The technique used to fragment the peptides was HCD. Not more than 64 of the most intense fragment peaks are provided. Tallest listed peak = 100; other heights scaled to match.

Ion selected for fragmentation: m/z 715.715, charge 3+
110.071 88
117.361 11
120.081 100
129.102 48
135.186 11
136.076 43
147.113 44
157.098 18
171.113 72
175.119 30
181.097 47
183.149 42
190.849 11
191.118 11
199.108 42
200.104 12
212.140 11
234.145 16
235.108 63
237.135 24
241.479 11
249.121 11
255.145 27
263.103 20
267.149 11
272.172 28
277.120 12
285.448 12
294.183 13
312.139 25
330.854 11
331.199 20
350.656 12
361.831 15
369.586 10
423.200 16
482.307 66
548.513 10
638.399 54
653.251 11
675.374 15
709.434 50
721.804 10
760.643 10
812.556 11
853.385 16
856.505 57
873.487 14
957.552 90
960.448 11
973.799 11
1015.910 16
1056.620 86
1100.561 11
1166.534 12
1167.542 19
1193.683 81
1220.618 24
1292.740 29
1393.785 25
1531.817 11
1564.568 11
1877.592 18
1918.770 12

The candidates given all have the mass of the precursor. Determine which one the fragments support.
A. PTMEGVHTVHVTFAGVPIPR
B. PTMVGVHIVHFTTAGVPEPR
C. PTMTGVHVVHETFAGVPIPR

PTMEGVHTVHVTFAGVPIPR, candidate A.

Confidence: firm
What each peak is: 110.071 immonium H | 120.081 immonium F | 129.102 internal GV-28 | 157.098 internal GV | 171.113 a2 | 175.119 y1 | 181.097 b2-18 | 199.108 b2 | 237.135 internal VH | 249.121 internal TF | 255.145 y2-17 | 272.172 y2 | 312.139 b3-18 | 423.200 internal EGVH | 482.307 y4 | 638.399 y6 | 709.434 y7 | 853.385 b8 | 856.505 y8 | 957.552 y9 | 1056.620 y10 | 1193.683 y11 | 1292.740 y12 | 1393.785 y13